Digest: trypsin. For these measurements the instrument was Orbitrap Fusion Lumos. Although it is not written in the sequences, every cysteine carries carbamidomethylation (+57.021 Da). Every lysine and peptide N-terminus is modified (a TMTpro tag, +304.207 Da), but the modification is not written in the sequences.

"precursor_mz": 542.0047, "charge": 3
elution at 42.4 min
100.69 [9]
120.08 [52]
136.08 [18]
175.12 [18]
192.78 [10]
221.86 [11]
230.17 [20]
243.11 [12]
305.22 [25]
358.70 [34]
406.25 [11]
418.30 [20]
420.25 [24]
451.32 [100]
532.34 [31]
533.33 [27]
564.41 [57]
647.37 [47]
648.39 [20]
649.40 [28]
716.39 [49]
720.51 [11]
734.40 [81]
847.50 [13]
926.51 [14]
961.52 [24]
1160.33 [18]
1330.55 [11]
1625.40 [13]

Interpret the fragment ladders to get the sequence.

The precursor sits at m/z 542.0047 with charge 3+, so the neutral mass is 1622.992 Da.

y-ion ladder, read starting at the C-terminus, from H2O plus a proton (19.018):
y1 451.32: +432.30 = K(+304.21)
y2 564.41: +113.09 = L/I
y? 720.51: +156.10 = maybe R, or G + V; order not shown
Remainder from the last y ion to MH+: 903.49 = a gap, not read here

For the b series, read from the N-terminus and start from a proton (1.007):
b1 420.25: +419.24 = D with the terminal +304.21
b2 533.33: +113.08 = L/I
b3 647.37: +114.04 = N
b4 734.40: +87.03 = S
b? 961.52: +227.12 = maybe A + R, or L/I + N, or Q + V; order not shown
Subtracting water and the last b ion from MH+: 644.47 = a gap, not read here

Given the precursor mass, the b ion at 734.40 and the y ion at 720.51 break bonds that are 170.10 apart: maybe A + V, or G + L/I; order not shown
Given the precursor mass, the b ion at 961.52 and the y ion at 720.51 break bonds that are 57.02 apart: G
Given the precursor mass, the b ion at 961.52 and the y ion at 564.41 break bonds that are 99.08 apart: V

These singly charged ions give only part of the sequence: DLNS[170.10 Da]GVLK. Each L may be isoleucine.

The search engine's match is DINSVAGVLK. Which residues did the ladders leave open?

170.10 = VA (calculated 170.106)
Total: 1622.985 Da calculated, 1622.992 Da from the precursor.

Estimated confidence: confident
Annotation: {"451.32": "y1", "564.41": "y2", "720.51": "y4", "420.25": "b1", "533.33": "b2", "647.37": "b3", "734.40": "b4", "961.52": "b7", "716.39": "b4-18", "305.22": "tag ion"}